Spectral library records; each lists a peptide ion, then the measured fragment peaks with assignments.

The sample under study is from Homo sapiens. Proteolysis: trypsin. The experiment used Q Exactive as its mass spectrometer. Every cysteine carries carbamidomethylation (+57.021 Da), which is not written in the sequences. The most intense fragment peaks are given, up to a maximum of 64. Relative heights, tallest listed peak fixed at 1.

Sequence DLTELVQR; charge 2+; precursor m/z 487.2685
70.066(0.27)
72.081(0.41) <immonium V>
74.061(0.09) <immonium T>
84.045(0.07) <immonium E-H2O>
84.081(0.10)
86.097(1.00) <immonium L/I>
87.056(0.03)
88.040(0.05) <a1>
101.071(0.12) <immonium Q>
102.055(0.06) <immonium E>
104.053(0.04)
105.066(0.07)
110.071(0.08)
112.051(0.04)
120.081(0.20)
129.102(0.13)
130.065(0.04)
130.086(0.04)
132.102(0.06)
133.043(0.06)
136.075(0.10)
143.118(0.04)
147.112(0.08)
152.056(0.07)
159.076(0.04)
159.092(0.05)
173.128(0.12)
175.119(0.17) <y1>
183.112(0.03)
185.092(0.03)
185.165(0.16) <internal LV-CO>
187.144(0.03) <internal LT-CO>
197.128(0.04) <internal LT-H2O>
199.180(0.11)
201.123(0.56) <a2>
203.064(0.10)
203.102(0.07) <internal TE-CO>
213.159(0.06) <internal LV>
215.138(0.06) <internal LT>
216.098(0.07)
224.103(0.03)
227.175(0.06)
229.118(0.14) <b2>
231.097(0.04) <internal TE>
242.149(0.13)
243.133(0.13) <internal EL>
246.156(0.12)
260.161(0.05)
260.197(0.03)
266.149(0.03)
288.203(0.07)
323.170(0.03)
371.169(0.05)
402.244(0.07) <y3>
442.243(0.03)
460.249(0.04)
470.239(0.03)
515.330(0.16) <y4>
547.284(0.05)
644.372(0.09) <y5>
646.370(0.05)
660.366(0.05)
745.418(0.16) <y6>
759.446(0.14)
P(correct): 99%

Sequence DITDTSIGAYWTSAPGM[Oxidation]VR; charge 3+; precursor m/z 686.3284
143.118(0.03)
144.048(0.03)
146.027(0.22)
148.955(0.17)
152.057(0.05)
156.103(0.02)
159.092(0.25) <immonium W>
160.043(0.21)
166.966(0.05)
171.077(0.02)
174.004(0.02)
175.119(0.03) <y1>
176.020(0.08)
192.015(0.10)
199.180(0.02)
201.123(0.40) <a2>
207.993(0.03)
209.971(1.00)
210.025(0.02)
215.140(0.02)
217.083(0.03)
223.987(0.17)
227.103(0.02)
229.118(0.12) <b2>
239.965(0.06)
241.943(0.11)
242.115(0.02)
283.024(0.15)
284.010(0.07)
288.153(0.09) <y5++>
297.969(0.02)
314.995(0.42)
330.168(0.02) <b3>
359.989(0.02)
369.046(0.07)
371.025(0.02)
401.017(0.03)
402.003(0.03)
402.995(0.40)
414.252(0.02)
431.090(0.02)
500.240(0.03)
511.298(0.18) <y5-CH4SO>
566.369(0.02)
566.764(0.02)
575.297(0.34) <y5>
582.336(0.03) <y6-CH4SO>
615.264(0.02) <b6-H2O>
646.329(0.08) <y6>
669.367(0.13) <y7-CH4SO>
733.374(0.16) <y7>
734.366(0.03)
770.416(0.10) <y8-CH4SO>
804.363(0.02)
834.421(0.16) <y8>
956.484(0.03)
1020.482(0.07) <y9>
1119.543(0.03)
1183.575(0.02) <y10>
1233.194(0.10)
1247.620(0.03) <y12-CH4SO>
P(correct): 98%

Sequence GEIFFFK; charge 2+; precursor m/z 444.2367
70.066(0.02)
72.081(0.04)
73.047(0.16)
84.045(0.02) <immonium E-H2O>
84.081(0.04) <immonium K-NH3>
85.011(0.02)
86.097(0.47) <immonium L/I>
91.058(0.19)
92.017(0.01)
102.055(0.05) <immonium E>
120.081(0.12) <immonium F>
124.039(0.04)
129.102(0.08) <y1-H2O>
130.086(0.04) <y1-NH3>
141.066(0.18)
146.027(0.05)
147.113(0.11) <y1>
149.045(0.08)
159.076(0.28) <a2>
167.055(0.18)
184.040(0.02)
187.071(0.18) <b2>
197.128(0.02)
223.064(0.02)
225.043(0.05)
233.165(0.05)
261.159(0.09)
267.149(0.08)
276.170(0.03) <y2-H2O>
294.181(0.22) <y2>
295.143(0.08)
300.157(0.01) <b3>
307.965(0.03)
324.987(0.02)
325.975(0.01)
339.938(0.02)
341.016(0.10)
341.952(0.02)
342.996(0.02)
357.947(0.04)
359.028(1.00)
408.229(0.05) <internal IFF>
425.956(0.02)
429.086(0.04)
441.249(0.11) <y3>
588.317(0.15) <y4>
701.402(0.08) <y5>
P(correct): 99%